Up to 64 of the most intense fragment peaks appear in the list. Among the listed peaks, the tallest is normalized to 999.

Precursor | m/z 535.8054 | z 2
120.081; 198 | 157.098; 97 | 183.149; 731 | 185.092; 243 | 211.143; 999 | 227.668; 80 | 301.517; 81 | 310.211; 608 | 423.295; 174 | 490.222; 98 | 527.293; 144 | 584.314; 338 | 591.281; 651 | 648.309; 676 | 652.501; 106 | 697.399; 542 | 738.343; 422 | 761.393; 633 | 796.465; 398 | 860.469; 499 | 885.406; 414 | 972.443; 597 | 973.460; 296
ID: PLVLGPTAM[Oxidation]R
Est. probability: 0.60
Other contenders: PLVLGP[Oxidation]TAMR (0.25); other (0.15)
Localization is not certain.
Measured neutral mass: 1069.596 Da
Peak identities (first sequence): b2 211.143, a2 183.149, y6 648.309, y7 761.393, b3 310.211, y7-CH4SO 697.399, y8 860.469, y8-CH4SO 796.465, y6-CH4SO 584.314, b4 423.295, p-NH3(2+) 527.293

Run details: The sample was obtained from Homo sapiens. Enzyme used for proteolysis: trypsin. Peptides were fragmented with HCD and the spectra were recorded on Orbitrap Exploris 480.